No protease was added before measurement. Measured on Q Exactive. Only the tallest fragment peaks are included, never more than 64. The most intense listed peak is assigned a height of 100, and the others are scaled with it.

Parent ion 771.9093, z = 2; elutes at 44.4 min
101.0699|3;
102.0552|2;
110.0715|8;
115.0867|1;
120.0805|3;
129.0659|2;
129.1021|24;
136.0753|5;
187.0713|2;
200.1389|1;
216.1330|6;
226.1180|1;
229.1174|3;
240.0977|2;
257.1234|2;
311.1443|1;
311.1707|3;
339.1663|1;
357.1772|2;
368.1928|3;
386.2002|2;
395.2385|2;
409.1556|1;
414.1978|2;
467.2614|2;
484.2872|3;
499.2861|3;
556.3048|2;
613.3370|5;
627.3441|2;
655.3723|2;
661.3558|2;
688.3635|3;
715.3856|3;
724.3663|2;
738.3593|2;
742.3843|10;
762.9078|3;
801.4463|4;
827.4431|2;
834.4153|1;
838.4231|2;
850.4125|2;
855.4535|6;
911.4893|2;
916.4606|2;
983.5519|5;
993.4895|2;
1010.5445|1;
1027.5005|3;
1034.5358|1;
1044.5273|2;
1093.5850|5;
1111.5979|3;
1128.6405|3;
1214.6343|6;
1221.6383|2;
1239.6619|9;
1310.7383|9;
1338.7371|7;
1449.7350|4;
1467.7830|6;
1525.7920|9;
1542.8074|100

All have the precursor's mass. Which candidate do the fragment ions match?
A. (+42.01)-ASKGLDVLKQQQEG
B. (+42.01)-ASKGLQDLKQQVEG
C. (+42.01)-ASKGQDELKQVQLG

B ((+42.01)-ASKGLQDLKQQVEG). How many b and y ions match? 7 for A, 17 for B and 4 for C.

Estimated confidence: firm
Identified fragments: [(688.3635, "y_6"), (801.4463, "y_7"), (916.4606, "y_8"), (1044.5273, "y_9"), (1214.6343, "y_11"), (715.3856, "y_13²⁺"), (386.2002, "b_4"), (499.2861, "b_5"), (627.3441, "b_6"), (742.3843, "b_7"), (855.4535, "b_8"), (983.5519, "b_9"), (1111.5979, "b_10"), (556.3048, "b_10²⁺"), (1239.6619, "b_11"), (1338.7371, "b_12"), (1467.7830, "b_13"), (187.0713, "y_2-H2O"), (414.1978, "y_4-H2O"), (1027.5005, "y_9-NH3"), (311.1707, "b_3-H2O"), (368.1928, "b_4-H2O"), (724.3663, "b_7-H2O"), (838.4231, "b_8-NH3"), (1093.5850, "b_10-H2O"), (1221.6383, "b_11-H2O"), (661.3558, "b_12-NH3²⁺"), (1310.7383, "a_12"), (762.9078, "parent-H2O²⁺"), (1542.8074, "parent"), (357.1772, "internal LQD"), (484.2872, "internal KQQV"), (101.0699, "Q immonium"), (102.0552, "E immonium")]